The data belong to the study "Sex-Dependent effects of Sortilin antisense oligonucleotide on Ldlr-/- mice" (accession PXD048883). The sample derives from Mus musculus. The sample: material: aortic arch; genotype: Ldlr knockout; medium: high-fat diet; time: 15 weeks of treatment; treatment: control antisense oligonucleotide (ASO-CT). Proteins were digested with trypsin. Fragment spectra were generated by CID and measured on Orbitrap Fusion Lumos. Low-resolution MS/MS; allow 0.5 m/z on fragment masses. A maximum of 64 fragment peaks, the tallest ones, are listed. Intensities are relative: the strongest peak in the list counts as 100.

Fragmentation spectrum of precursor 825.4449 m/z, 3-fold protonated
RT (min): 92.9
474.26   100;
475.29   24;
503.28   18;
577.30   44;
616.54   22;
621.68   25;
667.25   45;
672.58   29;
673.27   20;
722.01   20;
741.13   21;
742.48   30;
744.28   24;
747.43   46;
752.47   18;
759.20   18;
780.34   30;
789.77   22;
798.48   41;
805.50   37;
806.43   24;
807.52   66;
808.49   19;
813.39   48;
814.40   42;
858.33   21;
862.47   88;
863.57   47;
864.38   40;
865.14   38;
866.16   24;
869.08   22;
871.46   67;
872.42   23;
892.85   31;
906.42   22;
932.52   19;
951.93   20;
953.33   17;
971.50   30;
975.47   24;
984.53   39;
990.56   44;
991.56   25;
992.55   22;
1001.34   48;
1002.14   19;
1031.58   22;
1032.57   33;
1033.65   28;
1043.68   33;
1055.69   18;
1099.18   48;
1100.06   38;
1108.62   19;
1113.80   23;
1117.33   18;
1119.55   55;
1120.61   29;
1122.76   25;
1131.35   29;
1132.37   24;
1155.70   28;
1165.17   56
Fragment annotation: 474.26 y4 | 807.52 b16^2+ | 1119.55 y10 | 1099.18 b22-H2O^2+ | 1001.34 b20^2+ | 990.56 y9 | 971.50 b10 | 1120.61 y10 iso1 | 1131.35 y22^2+ | 1155.70 b23-H2O^2+ | 991.56 y9 iso1 | 621.68 b13^2+ | 744.28 b8 | 475.29 y4 iso1 | 858.33 b9 | 673.27 b7 | 752.47 y14^2+
Candidate: VNTSSALANISLALEQ[+0.9840]GC[+57.0215]AVTLLK (confidence 50%)
Measured neutral mass: 2473.313 Da